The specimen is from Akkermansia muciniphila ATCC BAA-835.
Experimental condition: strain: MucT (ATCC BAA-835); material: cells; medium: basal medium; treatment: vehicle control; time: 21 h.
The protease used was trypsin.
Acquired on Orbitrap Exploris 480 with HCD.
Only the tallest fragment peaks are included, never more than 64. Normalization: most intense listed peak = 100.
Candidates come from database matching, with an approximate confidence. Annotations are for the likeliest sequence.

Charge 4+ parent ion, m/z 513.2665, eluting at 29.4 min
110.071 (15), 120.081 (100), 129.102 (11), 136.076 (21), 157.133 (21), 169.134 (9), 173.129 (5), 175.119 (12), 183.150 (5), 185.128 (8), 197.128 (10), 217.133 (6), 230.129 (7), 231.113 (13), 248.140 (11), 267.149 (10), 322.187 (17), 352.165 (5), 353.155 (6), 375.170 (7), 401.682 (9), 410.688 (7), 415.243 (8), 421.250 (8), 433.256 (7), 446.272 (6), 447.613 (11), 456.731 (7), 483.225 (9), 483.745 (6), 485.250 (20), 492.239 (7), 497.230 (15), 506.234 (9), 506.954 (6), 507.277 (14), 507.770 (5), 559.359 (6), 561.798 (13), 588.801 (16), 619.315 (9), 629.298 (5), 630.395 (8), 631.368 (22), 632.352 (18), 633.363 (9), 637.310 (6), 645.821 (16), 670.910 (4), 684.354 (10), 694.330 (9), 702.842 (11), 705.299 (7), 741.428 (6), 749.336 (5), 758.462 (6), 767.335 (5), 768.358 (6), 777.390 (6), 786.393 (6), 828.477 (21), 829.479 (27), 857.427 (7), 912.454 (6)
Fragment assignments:
| m/z | ion |
|---|---|
| 912.454 | y7 |
| 456.731 | y7++ |
| 561.798 | y9++ +PI |
| 684.354 | y12++ +SGT |
| 786.393 | y14++ +GF |
| 185.128 | b2 +AI |
| 129.102 | y1-H2O |
| 777.390 | y14-H2O++ |
| 157.133 | a2 |
| 352.165 | int FFG |
| 110.071 | immonium H |
| 120.081 | immonium F |
Proposed peptides:
1. AIFFGFSGTPIHEENQKK [0.90]
Molecular formula: C95H140N24O27
Calculated mass: 2049.0320 Da
Mass error: +2.4 ppm
Bond coverage: 5 of 17
Source protein: Type I restriction enzyme endonuclease subunit (Amuc_1913, B2UNL0)
Location: 428-445
Precursor neutral mass: 2049.037 Da